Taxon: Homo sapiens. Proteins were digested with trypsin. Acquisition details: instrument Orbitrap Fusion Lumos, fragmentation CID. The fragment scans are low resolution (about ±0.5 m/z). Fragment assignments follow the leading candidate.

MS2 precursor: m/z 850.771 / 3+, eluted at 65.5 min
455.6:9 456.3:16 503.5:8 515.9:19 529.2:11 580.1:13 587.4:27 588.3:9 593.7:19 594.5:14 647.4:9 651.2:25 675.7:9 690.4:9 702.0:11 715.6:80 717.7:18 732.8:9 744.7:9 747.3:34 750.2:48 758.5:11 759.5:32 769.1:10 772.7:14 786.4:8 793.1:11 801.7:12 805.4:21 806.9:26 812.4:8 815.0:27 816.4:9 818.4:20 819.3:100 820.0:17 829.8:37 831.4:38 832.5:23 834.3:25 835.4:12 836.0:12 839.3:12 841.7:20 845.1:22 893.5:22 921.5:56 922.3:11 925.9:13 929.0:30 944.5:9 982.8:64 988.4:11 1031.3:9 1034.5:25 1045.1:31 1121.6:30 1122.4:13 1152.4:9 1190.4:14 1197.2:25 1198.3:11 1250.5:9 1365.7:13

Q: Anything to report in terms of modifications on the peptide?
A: Yes, list a TMT 6/10/11-plex tag on the N-terminus, a TMT 6/10/11-plex tag on K1 and carbamidomethylation on C17.

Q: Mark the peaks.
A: y5+ at 690.4, y6+ +G at 747.3, y7+ +S at 834.3, y8+ +S at 921.5, y9+ +L at 1034.5, y10+ +S at 1121.6, y11+ +E at 1250.5, y18++ at 982.8, b1+ +[TMT6plex]-K[TMT6plex] at 587.4, b9++ at 715.6, b13-H2O++ or b4-NH3+ at 893.5, p-H2O+++ at 845.1, b1+ isotope at 588.3, y7+ isotope at 835.4, y8+ isotope at 922.3, y10+ isotope at 1122.4

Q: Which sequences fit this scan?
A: [TMT6plex]-K[TMT6plex]PPEFEGGESLSSGNLC[Carbamidomethyl]QR
Probability correct: 0.99

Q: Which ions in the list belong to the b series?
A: b1 and b9.